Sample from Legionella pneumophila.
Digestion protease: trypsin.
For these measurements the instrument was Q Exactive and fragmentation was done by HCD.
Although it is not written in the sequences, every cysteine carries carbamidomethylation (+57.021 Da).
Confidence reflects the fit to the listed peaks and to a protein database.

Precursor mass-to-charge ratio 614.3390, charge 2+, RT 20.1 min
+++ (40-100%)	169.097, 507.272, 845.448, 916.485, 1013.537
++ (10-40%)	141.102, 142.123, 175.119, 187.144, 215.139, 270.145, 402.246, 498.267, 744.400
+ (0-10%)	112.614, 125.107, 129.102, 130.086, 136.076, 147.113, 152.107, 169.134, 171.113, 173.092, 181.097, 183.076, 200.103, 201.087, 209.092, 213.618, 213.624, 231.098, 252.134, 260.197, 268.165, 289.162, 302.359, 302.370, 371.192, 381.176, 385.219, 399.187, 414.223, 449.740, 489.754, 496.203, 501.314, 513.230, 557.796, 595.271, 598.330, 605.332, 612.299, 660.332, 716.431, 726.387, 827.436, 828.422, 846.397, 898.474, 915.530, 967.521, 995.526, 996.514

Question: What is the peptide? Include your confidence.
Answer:
* LTPATENVLNR [99%]

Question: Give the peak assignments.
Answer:
507.27 y_9++
845.45 y_7
1013.54 y_9
169.10 internal PA
916.49 y_8
141.10 internal PA-CO
498.27 y_9-H2O++
187.14 a_2
744.40 y_6
215.14 b_2
402.25 y_3
270.15 internal TPA
175.12 y_1
289.16 y_2
501.31 y_4
399.19 internal PATE
612.30 internal PATENV
898.47 y_8-H2O
449.74 y_8-H2O++
252.13 internal TPA-H2O
726.39 y_6-H2O
173.09 internal AT
231.10 internal TE
513.23 internal PATEN
557.80 y_10++
605.33 precursor-H2O++
995.53 y_9-H2O
414.22 y_7-H2O++
371.19 internal TPAT
598.33 y_5-NH3
828.42 y_7-NH3
996.51 y_9-NH3
827.44 y_7-H2O
385.22 y_3-NH3

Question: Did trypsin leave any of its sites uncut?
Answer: No site was missed.

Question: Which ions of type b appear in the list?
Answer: b2.

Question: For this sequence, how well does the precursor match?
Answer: The m/z calculates to 614.3382, so the error is +1.3 ppm.

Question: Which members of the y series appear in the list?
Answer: y1, y2, y3, y4, y6, y7, y8, y9 and y10.